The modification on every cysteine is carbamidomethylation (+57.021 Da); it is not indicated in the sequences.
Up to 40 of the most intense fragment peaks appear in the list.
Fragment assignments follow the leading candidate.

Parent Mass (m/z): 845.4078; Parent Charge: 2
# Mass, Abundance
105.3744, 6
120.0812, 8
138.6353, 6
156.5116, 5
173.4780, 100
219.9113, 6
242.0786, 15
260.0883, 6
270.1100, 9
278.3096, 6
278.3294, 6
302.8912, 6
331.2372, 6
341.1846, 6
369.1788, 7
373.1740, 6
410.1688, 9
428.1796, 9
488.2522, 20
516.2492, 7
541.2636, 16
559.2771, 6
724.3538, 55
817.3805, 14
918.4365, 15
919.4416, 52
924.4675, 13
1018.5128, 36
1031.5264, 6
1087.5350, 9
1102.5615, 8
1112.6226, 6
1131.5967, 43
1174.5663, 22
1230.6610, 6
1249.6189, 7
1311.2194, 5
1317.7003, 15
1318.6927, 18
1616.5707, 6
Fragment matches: 724.3538 -> y6, 924.4675 -> y8, 1087.5350 -> y9, 1174.5663 -> y10, 516.2492 -> b5, 488.2522 -> a5, 120.0812 -> imm. F
Matches:
* FPDGVSYSIPYDTTK, probability 0.90
PTMs: none
Mass error: +4.5 ppm
Intensity explained: 22%
Bonds covered: 4 of 14
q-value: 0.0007
Organism: Nitratidesulfovibrio vulgaris
Observed mass: 1688.801 Da

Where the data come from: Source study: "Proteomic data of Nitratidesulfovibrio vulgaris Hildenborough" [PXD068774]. The sample originates from Nitratidesulfovibrio vulgaris str. Hildenborough. Sample details: strain: Hildenborough DSM 644; material: whole cell pellet; treatment: no sulfamethoxazole; dose: 0 µM; medium: hydrogen, acetate, sulfate; time: day 31, late stationary phase; extract: tryptic digest of crude extract. Proteolysis: trypsin. Acquisition details: instrument Orbitrap Fusion, fragmentation HCD.